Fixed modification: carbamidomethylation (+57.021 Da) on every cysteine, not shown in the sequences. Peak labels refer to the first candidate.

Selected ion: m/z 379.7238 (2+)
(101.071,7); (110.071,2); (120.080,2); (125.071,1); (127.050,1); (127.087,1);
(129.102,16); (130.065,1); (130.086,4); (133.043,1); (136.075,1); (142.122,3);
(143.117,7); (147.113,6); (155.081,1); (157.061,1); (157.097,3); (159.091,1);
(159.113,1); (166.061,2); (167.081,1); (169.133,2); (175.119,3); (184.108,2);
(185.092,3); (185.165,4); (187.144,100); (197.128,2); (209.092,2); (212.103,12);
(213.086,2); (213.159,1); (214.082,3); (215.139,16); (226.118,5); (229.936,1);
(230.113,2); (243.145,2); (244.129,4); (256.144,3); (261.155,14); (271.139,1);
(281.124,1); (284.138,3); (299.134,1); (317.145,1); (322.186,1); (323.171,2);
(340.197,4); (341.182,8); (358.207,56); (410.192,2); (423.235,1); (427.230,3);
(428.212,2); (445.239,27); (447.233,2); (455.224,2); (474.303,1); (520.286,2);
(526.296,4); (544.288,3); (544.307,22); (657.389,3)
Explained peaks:
- y1 +K, 147.113
- y2 +N, 261.155
- y3 +P, 358.207
- y4 +S, 445.239
- y5 +V, 544.307
- y6 +L, 657.389
- b2 +TL, 215.139
- y1-H2O, 129.102
- y1-NH3, 130.086
- y2-H2O, 243.145
- y2-NH3, 244.129
- y3-H2O, 340.197
- y3-NH3, 341.182
- y4-H2O, 427.230
- y4-NH3, 428.212
- y5-H2O, 526.296
- b2-H2O, 197.128
- a2, 187.144
- int. SP-CO, 157.097
- int. SP-H2O, 167.081
- int. PN-CO, 184.108
- int. SP, 185.092
- int. LV-CO, 185.165
- int. PN, 212.103
- int. LV, 213.159
- int. SPN-H2O, 281.124
- int. SPN, 299.134
Ranked matches:
- TLVSPNK (0.98)
Intensity explained: 80%; Backbone bonds with an ion: 6 of 6; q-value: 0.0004; Precursor neutral mass: 757.433 Da; Residues whose order the peaks leave open: none

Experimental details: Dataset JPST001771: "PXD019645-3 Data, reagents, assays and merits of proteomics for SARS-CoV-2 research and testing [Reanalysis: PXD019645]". The study provides deep proteomes of cell line models used in SARS-CoV-2 research (Calu-3, Caco-2, ACE2-transfected A549, Vero E6) and follows proteome changes upon SARS-CoV-2 infection of Vero E6 cells. It also builds spectral libraries for DIA and PRM assays of viral proteins. Conditions of this sample: material: cells. The proteins were cleaved with trypsin. Analysis was carried out on Orbitrap Fusion Lumos.